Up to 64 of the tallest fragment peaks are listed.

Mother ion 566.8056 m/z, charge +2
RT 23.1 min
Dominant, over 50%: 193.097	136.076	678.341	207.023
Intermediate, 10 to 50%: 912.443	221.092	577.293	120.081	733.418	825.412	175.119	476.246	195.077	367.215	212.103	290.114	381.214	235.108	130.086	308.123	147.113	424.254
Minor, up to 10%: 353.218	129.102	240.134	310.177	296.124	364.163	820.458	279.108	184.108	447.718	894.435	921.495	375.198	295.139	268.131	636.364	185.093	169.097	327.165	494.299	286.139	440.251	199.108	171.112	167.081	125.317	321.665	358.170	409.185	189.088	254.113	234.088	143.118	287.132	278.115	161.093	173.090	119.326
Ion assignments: y1-H2O 129.102, y1-NH3 130.086, immonium Y 136.076, y1 147.113, a2 184.108, b2-NH3 195.077, b2 212.103, int. PAA 240.134, int. PTS-H2O 268.131, int. PTS 286.139, b3-H2O 295.139, b3-NH3 296.124, y2 310.177, int. SPAA 327.165, int. PAAI 353.218, y7++ 367.215, y3 381.214, int. PAAIA 424.254, y4 494.299, y6 636.364, y7 733.418, y8 820.458, y9 921.495
Best match: NPTSPAAIAYK (99%)
PTMs: none
Theoretical neutral mass: 1131.5924 Da
Mass error: +3.7 ppm
Intensity explained: 34%
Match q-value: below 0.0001
Precursor neutral mass: 1131.597 Da
Order taken from the database: N1-P2

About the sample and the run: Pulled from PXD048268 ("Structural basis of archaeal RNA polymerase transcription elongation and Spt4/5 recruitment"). Organism: Pyrococcus furiosus. Sample conditions: material: His-tag affinity eluate from cell lysate; genotype: His-tagged rpoD (RNA polymerase subunit D); treatment: pulldown bait: His-tagged RNA polymerase; time: 12 hours growth; medium: half-strength SME with yeast extract, peptone, pyruvate; setting: 95 °C, anaerobic. The protease here was trypsin. Tandem mass spectra were obtained on Q Exactive HF.